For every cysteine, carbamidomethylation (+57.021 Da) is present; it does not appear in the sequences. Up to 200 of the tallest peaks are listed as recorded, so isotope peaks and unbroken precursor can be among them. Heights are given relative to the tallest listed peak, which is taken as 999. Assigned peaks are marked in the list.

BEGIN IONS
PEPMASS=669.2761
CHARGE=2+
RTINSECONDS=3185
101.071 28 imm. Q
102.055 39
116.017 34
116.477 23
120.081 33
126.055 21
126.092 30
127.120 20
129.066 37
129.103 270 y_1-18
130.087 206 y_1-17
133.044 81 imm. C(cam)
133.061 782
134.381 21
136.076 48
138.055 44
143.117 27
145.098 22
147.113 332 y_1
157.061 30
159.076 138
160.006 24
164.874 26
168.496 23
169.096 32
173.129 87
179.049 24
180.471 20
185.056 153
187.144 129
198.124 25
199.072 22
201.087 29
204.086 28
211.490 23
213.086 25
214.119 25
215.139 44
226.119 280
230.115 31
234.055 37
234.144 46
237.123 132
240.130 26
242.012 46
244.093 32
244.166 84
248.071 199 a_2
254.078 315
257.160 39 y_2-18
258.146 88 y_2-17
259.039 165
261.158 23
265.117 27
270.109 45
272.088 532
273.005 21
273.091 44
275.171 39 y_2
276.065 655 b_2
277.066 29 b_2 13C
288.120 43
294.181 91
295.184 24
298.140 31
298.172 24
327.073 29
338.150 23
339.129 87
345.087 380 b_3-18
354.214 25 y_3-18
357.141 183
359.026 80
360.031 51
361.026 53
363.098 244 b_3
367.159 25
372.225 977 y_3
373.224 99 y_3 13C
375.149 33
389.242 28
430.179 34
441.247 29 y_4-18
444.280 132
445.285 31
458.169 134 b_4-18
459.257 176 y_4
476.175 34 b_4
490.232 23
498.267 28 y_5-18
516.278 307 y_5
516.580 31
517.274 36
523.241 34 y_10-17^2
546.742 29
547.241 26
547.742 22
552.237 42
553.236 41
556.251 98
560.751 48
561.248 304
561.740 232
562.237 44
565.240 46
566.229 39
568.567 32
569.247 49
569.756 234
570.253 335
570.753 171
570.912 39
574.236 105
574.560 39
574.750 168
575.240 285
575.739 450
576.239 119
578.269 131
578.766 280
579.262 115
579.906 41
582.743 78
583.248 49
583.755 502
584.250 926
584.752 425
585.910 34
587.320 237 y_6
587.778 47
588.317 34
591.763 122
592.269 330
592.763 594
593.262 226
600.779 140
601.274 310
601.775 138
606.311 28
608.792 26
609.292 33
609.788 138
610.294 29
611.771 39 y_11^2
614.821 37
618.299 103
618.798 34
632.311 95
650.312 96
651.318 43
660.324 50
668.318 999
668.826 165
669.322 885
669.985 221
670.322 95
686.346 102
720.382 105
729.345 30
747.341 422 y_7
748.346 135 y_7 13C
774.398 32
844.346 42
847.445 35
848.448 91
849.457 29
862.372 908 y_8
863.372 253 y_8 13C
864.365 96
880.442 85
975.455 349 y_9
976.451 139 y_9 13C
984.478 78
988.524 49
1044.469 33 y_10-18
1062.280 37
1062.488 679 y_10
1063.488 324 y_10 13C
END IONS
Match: DCSLDCAGSPQK
Posterior probability: 99%
Other possibilities: none in contention
Precursor error: -0.8 ppm
Matched intensity: 33%
Bond coverage: 11 of 11
Protein: SPARC-related modular calcium-binding protein 2 (SMOC2, Q9H3U7)
Residues: 39-50
Order taken from the database: none

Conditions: Organism: Homo sapiens. Proteolysis: trypsin. Frag. method: HCD.